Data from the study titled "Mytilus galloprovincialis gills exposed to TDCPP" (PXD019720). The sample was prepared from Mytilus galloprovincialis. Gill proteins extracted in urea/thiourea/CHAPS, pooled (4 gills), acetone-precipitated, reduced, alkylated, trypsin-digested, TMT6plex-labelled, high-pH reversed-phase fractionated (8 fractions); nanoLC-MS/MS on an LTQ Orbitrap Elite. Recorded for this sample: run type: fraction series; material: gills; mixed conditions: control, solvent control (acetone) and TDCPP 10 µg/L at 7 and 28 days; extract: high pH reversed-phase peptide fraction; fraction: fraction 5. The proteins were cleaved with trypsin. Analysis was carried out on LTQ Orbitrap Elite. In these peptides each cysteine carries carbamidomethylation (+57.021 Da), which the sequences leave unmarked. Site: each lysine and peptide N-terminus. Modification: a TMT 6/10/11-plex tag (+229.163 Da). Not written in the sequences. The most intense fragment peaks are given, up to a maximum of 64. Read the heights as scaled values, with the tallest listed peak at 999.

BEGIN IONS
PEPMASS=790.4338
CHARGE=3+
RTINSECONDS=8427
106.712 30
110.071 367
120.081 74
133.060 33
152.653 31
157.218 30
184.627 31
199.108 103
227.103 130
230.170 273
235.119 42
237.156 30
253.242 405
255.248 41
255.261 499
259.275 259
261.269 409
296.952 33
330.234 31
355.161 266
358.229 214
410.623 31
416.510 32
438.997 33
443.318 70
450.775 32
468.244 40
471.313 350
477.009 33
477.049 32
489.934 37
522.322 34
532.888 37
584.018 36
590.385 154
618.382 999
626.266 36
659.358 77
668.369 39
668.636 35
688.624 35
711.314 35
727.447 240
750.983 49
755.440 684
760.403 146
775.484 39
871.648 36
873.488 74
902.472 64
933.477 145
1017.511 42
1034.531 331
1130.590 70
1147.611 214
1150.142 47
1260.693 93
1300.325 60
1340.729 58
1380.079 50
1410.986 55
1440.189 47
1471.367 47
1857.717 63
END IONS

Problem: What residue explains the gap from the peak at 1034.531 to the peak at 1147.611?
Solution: They sit 113.080 apart, and that matches leucine or isoleucine (L/I) (residue mass 113.084).

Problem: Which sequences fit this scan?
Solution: QLFHPEQLITGKEDAAN, 99%

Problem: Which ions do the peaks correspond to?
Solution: b3 (618.382) | b4 (755.440) | imm. H (110.071) | b2 (471.313) | y8 (1034.531) | tag ion (230.170) | int PEQ (355.161) | a4 (727.447) | y9 (1147.611) | b1 (358.229) | a3 (590.385) | y7 (933.477) | int PE (227.103) | int PE-CO (199.108) | y10 (1260.693) | int GKED (659.358) | imm. F (120.081) | a2 (443.318) | y9-NH3 (1130.590) | int HP (235.119) | y8-NH3 (1017.511) | int PEQL (468.244) | y1 (133.060) | a1 (330.234)

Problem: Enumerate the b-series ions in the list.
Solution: b1, b2, b3 and b4.

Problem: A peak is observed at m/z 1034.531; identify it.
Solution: m/z 1034.531 is identified as y8, representing the last 8 residues (TGKEDAAN), charge 1+.

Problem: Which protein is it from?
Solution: Tubulin alpha chain (MGAL_10B056599, A0A8B6C1D5), residues 85 to 101 (other genes whose proteins hold it: 7).